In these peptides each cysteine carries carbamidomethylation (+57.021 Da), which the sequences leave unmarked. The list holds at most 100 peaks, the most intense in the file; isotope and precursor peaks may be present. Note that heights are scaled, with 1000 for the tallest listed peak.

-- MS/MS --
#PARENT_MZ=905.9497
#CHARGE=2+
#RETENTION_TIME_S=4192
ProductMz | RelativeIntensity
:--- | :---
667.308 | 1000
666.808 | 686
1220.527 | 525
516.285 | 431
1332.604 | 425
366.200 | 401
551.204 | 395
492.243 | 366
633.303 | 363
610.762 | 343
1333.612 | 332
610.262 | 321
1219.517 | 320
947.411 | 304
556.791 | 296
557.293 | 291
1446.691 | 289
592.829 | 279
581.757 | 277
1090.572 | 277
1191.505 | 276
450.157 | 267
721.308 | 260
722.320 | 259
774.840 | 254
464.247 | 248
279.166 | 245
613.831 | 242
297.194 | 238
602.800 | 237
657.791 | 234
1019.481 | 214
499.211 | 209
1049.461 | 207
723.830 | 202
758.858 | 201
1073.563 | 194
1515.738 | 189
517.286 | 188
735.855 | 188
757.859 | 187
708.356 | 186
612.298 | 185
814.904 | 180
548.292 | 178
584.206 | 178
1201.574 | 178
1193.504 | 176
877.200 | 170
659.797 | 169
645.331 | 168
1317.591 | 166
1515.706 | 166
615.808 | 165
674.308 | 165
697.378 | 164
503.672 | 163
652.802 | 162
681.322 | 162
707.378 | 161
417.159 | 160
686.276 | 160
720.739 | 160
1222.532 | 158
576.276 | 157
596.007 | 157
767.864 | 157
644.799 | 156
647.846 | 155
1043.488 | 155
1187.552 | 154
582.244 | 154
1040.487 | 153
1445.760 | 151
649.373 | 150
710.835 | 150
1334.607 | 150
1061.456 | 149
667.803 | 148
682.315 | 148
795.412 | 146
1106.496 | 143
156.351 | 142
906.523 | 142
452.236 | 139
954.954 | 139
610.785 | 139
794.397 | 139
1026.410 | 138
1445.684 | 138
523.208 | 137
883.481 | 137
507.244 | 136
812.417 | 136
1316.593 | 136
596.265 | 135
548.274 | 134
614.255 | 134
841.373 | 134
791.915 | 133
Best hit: AVTGYNDPETGNIISLF 0.90
Modified residues: none
Elemental formula: C81H123N19O28
Monoisotopic mass: 1809.8785 Da
Precursor mass error: +3.5 ppm
Bonds covered: 7 of 16
Protein match: Desmoplakin (DSP, P15924)
Residues: 2335-2351
Taxon: Homo sapiens
Neutral mass: 1809.885 Da
Stretches of unproven order: A1-Y5, N6-D7, P8-E9, T10-N12, L16-F17
Assignments:
  279.166 y2
  366.200 y3
  464.247 a5
  492.243 b5
  721.308 b7
  947.411 b9
  1090.572 y10
  1219.517 b12
  1332.604 b13
  1333.612 b13+i
  1334.607 b13+2i
  1445.684 b14

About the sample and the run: Sample species: Homo sapiens. Sample conditions: strain: FreeStyle 293-F; material: cells; treatment: vehicle (DMSO); time: 10 min. Protease used: trypsin.